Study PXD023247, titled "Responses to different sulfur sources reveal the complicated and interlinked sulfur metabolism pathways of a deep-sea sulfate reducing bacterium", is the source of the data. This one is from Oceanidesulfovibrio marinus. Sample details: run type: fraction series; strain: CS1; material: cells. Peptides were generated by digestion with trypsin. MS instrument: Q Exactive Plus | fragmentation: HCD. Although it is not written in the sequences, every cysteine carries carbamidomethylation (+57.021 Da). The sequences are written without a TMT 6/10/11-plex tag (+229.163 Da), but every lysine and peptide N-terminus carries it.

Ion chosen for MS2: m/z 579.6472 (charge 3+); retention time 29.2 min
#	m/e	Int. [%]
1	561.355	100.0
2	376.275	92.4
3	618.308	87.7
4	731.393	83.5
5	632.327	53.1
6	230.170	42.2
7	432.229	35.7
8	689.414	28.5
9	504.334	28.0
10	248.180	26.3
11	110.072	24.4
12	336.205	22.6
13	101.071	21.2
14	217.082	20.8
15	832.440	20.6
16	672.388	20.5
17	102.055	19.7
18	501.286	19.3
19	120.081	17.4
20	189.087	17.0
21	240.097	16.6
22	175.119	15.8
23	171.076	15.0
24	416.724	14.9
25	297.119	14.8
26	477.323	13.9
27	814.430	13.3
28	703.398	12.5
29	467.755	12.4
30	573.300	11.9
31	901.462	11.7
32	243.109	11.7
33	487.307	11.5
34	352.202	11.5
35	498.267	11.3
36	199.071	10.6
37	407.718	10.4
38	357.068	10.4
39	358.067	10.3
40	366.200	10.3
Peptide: SDWITSEQGQK
ID confidence: high, 99%
Formula: C70[13C]8H123N17[15N]2O25; Precursor error: +2.9 ppm; Share of listed intensity explained: 67%; Taxon: Oceanidesulfovibrio marinus; Measured neutral mass: 1735.920 Da; Specificity: one end was not made by the enzyme; Stretches of unproven order: S1-D2, S6-E7
Peaks accounted for: 561.355 = y3; 376.275 = y1; 618.308 = b3; 731.393 = b4; 230.170 = intact tag; 432.229 = b2; 689.414 = y4; 504.334 = y2; 101.071 = imm. Q; 217.082 = int. SE; 832.440 = b5; 672.388 = y4-NH3; 102.055 = imm. E; 189.087 = int. TS; 171.076 = int. TS-H2O; 814.430 = b5-H2O; 703.398 = a4; 901.462 = b6-H2O; 487.307 = y2-NH3; 199.071 = int. SE-H2O